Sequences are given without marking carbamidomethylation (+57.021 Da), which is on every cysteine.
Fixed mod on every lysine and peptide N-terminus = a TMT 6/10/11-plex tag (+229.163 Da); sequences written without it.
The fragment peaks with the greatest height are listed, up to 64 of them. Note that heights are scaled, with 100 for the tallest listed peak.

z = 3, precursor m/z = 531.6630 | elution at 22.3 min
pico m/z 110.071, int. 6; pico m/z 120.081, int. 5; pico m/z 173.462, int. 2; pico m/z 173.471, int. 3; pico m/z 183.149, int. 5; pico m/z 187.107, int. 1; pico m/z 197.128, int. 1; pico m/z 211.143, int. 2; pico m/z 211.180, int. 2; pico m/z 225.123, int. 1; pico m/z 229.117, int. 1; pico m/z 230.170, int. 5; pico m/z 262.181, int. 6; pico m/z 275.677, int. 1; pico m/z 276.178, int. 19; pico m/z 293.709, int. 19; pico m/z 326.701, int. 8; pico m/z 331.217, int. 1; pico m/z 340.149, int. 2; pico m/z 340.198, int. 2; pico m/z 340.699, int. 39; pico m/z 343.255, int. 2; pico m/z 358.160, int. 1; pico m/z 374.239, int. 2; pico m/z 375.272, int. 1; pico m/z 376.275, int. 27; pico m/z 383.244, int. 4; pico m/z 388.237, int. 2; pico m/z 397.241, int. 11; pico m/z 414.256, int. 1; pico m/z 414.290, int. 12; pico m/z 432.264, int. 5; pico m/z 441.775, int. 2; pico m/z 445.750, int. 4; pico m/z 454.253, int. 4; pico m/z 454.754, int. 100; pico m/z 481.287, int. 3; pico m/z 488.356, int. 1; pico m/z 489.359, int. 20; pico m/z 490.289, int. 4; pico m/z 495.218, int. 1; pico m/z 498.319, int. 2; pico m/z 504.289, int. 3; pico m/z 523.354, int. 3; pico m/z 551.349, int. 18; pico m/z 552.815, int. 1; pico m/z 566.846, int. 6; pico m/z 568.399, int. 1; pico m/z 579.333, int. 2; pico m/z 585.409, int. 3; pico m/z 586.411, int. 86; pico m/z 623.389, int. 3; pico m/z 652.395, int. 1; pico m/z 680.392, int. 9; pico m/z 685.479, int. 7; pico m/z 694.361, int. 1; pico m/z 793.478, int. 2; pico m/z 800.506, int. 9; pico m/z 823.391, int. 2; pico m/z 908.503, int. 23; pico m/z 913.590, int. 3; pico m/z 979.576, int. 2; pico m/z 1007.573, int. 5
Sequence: LAHELDVPLK (high, 99%)
Mods: only the fixed ones
Monoisotopic mass: 1591.9703 Da
Intensity explained: 85%
Cleavages seen: 9 of 9
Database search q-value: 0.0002
Protein: Dihydrolipoyllysine-residue acetyltransferase component of pyruvate dehydrogenase complex, mitochondrial (CTHT_0032020, G0S4X6)
Protein's organism: Chaetomium thermophilum
Precursor neutral mass: 1591.967 Da
Peak assignments: 110.071 imm H; 183.149 int. PL-CO; 197.128 int. VP; 211.143 int. PL; 229.117 int. LD; 230.170 whole tag; 276.178 b3^2+; 293.709 y3^2+; 340.149 int. ELD-H2O; 340.699 b4^2+; 343.255 b1; 358.160 int. ELD; 376.275 y1; 388.237 b5-H2O^2+; 397.241 b5^2+; 414.290 b2; 445.750 b6-H2O^2+; 454.754 b6^2+; 489.359 y2; 495.218 int. HELD; 504.289 b7^2+; 523.354 a3; 551.349 b3; 552.815 b8^2+; 568.399 y3-H2O; 586.411 y3; 652.395 a4; 680.392 b4; 685.479 y4; 793.478 b5; 800.506 y5; 908.503 b6; 913.590 y6; 979.576 a7; 1007.573 b7

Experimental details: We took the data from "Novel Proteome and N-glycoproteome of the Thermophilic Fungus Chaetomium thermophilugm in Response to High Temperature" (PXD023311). Taxon: Thermochaetoides thermophila. Conditions of this sample: strain: CGMCC 3.17990; material: mycelium; medium: CCM medium; time: 3 days growth; temperature: 30, 50 and 55 °C mixed in one TMT set; fraction: 3. Proteolysis: trypsin. MS2 spectra: HCD, acquired on Q Exactive Plus.